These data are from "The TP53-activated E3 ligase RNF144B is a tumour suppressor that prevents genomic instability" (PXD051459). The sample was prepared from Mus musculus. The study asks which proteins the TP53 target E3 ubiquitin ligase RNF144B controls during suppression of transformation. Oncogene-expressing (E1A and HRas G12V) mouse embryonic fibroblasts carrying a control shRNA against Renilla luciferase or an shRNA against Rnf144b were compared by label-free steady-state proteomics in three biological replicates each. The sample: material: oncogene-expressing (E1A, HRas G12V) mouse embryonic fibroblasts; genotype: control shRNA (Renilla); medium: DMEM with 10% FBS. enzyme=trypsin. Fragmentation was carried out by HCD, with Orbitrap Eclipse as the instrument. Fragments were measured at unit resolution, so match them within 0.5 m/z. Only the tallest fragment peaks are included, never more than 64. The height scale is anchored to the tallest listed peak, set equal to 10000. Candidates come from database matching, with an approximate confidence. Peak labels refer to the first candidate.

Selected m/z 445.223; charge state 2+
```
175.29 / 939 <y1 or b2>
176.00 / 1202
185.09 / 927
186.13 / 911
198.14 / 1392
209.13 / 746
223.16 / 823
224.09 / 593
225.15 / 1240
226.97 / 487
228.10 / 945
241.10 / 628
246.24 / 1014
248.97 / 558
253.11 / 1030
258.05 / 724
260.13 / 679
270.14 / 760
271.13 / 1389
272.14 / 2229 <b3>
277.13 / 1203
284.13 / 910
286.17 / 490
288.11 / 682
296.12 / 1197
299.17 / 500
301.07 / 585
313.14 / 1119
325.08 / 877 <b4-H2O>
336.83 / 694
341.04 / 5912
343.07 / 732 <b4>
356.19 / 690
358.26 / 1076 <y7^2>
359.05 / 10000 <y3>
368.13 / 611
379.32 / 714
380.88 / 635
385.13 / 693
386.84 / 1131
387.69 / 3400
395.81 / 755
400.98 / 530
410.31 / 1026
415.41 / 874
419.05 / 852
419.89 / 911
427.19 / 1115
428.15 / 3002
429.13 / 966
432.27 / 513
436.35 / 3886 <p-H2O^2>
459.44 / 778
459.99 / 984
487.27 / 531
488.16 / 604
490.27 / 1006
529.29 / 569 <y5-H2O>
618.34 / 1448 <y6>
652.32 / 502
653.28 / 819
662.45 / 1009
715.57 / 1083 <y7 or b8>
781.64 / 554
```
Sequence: SSPASTPSR (0.98)
Mods: none | Calculated monoisotopic mass: 888.4301 Da | Intensity explained: 30% | Bond coverage: 4 of 8 | Measured neutral mass: 888.431 Da | Order not fixed by the main ion series: S5-T6, P7-R9